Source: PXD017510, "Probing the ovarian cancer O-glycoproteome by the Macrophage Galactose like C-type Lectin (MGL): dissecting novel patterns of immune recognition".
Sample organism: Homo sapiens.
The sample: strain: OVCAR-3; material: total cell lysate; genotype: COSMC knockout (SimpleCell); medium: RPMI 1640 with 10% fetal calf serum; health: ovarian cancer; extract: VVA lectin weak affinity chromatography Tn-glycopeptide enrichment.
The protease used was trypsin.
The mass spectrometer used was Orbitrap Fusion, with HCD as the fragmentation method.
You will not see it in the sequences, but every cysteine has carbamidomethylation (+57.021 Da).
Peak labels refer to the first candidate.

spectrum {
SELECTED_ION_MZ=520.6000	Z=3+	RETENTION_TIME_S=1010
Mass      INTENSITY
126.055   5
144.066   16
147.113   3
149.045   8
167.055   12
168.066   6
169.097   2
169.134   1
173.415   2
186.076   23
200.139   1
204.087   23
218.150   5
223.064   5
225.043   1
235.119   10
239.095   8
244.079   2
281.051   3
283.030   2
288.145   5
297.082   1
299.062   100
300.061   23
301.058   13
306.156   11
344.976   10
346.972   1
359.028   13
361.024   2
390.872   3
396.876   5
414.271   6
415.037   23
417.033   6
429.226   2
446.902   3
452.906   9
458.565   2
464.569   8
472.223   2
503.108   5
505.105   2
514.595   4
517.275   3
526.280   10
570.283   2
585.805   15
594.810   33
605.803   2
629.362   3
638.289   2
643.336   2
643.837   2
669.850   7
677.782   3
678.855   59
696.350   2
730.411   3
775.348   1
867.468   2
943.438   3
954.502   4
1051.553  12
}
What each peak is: none made
Best hit: no reliable match
Measured neutral mass: 1558.778 Da